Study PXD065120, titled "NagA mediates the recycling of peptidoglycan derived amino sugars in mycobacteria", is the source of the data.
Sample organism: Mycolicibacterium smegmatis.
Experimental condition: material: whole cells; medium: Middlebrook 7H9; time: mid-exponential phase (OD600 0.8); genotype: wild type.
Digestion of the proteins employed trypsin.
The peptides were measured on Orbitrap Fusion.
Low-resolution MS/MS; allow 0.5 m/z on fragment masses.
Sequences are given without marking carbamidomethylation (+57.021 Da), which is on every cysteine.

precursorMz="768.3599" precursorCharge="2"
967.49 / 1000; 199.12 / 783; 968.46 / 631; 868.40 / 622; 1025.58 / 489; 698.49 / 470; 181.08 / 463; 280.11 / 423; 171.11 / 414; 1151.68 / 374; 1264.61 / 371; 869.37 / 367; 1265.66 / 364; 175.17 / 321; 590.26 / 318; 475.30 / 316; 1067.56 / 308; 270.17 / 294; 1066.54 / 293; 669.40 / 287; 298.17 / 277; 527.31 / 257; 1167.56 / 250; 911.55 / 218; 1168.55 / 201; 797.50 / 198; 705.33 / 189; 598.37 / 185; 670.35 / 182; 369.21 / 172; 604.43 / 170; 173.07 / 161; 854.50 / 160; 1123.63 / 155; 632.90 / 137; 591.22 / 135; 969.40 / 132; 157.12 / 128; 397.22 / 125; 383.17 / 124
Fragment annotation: 175.17 y1+ +R; 475.30 y3+ +WN; 590.26 y4+ +D; 705.33 y5+ +D; 868.40 y6+ +Y; 967.49 y7+ +V; 1066.54 y8+ +V; 1167.56 y9+ +T; 1264.61 y10+ +P; 632.90 y10++; 173.07 b2+ +DG; 369.21 b4+ +VP; 157.12 y1-H2O+; 591.22 y4+ iso1; 869.37 y6+ iso1; 968.46 y7+ iso1; 1168.55 y9+ iso1; 1265.66 y10+ iso1
Plausible peptides: {"DGVPTVVYDDWNR": "99%"}
Mods: none; Backbone bonds with an ion: 10 of 12; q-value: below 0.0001; Protein's organism: Mycolicibacterium smegmatis; Precursor neutral mass: 1534.705 Da; Order not fixed by the main ion series: D1-G2, W11-N12